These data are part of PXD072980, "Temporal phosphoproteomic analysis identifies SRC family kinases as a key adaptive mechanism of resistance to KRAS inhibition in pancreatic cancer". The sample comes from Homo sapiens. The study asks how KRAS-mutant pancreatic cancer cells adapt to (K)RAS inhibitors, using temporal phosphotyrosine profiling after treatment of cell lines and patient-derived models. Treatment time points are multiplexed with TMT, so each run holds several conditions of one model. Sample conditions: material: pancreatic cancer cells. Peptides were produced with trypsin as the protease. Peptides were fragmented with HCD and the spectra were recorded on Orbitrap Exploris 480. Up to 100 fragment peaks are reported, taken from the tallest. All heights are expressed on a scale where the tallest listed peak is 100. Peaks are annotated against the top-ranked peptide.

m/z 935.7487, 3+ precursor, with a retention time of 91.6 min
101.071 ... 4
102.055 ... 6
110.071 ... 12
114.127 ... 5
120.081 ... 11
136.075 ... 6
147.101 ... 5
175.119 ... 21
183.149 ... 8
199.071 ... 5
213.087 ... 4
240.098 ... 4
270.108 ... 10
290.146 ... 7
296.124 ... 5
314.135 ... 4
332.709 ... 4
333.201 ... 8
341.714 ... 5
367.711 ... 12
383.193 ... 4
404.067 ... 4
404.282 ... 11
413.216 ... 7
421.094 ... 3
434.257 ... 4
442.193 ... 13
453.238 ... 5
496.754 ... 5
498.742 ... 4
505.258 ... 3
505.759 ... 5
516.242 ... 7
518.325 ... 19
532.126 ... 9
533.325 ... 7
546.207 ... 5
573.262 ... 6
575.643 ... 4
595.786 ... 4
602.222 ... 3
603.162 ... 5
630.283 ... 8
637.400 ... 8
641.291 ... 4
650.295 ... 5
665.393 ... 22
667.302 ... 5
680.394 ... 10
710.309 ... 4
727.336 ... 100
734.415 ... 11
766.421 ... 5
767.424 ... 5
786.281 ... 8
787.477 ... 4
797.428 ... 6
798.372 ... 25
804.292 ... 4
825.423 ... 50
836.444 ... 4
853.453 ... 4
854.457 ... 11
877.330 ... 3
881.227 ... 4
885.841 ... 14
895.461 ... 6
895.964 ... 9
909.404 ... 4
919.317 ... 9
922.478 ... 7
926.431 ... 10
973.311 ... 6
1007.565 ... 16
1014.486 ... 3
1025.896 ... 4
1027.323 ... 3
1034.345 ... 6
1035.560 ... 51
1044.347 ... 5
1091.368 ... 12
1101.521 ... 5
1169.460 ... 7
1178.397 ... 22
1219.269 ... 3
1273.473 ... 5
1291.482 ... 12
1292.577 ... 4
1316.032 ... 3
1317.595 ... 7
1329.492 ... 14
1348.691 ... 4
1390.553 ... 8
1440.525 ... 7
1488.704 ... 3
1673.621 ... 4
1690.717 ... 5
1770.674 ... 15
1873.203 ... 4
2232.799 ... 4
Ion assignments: 175.119 = y1, 290.146 = y2, 516.242 = y4, 573.262 = y5, 630.283 = y6, 727.336 = y7, 798.372 = y8, 926.431 = y9, 1169.460 = y10, 1329.492 = y11, 1673.621 = y14, 1770.674 = y15, 885.841 = y15++, 404.282 = b1, 518.325 = b2, 665.393 = b3, 825.423 = b4, 922.478 = b5, 1035.560 = b6, 1348.691 = b9, 710.309 = y7-NH3, 909.404 = y9-NH3, 1440.525 = y12-NH3, 877.330 = y15-NH3++, 637.400 = a3, 797.428 = a4, 1007.565 = a6, 296.124 = internal PSE-H2O, 314.135 = internal PSE, 404.067 = internal C(+57.02)Y(+79.97), 442.193 = internal PSEQ, 532.126 = internal QC(+57.02)Y(+79.97), 602.222 = internal PSEQC(+57.02), 603.162 = internal C(+57.02)Y(+79.97)QA, 101.071 = immonium Q, 102.055 = immonium E, 120.081 = immonium F, 136.075 = immonium Y
Top candidate: (+304.21)-VNFC(+57.02)PLPSEQC(+57.02)Y(+79.97)QAPGGPEDR
ID confidence: firm
PTMs: a TMTpro tag on the N-terminus, carbamidomethylation on C4, carbamidomethylation on C11 and phosphorylation on Y12; Calculated monoisotopic mass: 2804.2260 Da; Error: -0.6 ppm; Matched intensity: 58%; Cleavages seen: 18 of 20; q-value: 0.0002; Order not fixed by the main ion series: S8-E9, P18-E19